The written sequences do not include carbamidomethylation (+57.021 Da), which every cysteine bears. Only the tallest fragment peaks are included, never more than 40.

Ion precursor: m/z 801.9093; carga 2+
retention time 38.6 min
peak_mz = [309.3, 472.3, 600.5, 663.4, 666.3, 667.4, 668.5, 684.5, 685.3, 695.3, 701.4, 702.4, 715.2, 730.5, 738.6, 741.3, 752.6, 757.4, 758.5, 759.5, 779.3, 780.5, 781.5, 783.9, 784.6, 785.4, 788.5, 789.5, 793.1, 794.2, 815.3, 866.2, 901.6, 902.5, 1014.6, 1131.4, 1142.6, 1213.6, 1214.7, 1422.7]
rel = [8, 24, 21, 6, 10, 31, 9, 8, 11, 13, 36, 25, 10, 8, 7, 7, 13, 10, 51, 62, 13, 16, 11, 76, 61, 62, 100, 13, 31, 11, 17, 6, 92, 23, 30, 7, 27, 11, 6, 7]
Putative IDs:
- SSSQAQILSTQYQR(+6) (confident)
Calculated mass: 1601.8105 Da; Matched intensity: 54%; Backbone bonds with an ion: 12 of 13; Organism: Mus musculus; Observed mass: 1601.804 Da; Order not fixed by the main ion series: S3-Q4
Peak labels:
y6	788.5
y7	901.6
y13²⁺	758.5
y5	701.4
p-H2O²⁺	793.1
y8	1014.6
y9	1142.6
b7	702.4
y3	472.3
y4	600.5
b8	815.3
y6 13C	789.5
b7-NH3	685.3
y10	1213.6
y12²⁺	715.2
y2	309.3
y5-NH3 or b7-H2O	684.5
b13	1422.7
b11	1131.4
y10 13C	1214.7

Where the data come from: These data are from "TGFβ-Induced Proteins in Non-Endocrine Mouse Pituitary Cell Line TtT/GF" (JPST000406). The sample comes from Mus musculus. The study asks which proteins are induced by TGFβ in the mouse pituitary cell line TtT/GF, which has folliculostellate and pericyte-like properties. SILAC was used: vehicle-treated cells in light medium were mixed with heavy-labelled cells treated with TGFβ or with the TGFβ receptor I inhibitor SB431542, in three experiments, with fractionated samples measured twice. Recorded for this sample: strain: TtT/GF; material: cultured cells; silac mix: vehicle (light) and TGFβ (heavy); fraction: fraction 20. The peptides come from proteins digested with trypsin. Instrument = LTQ Orbitrap. Fragment m/z values are accurate only to about 0.5.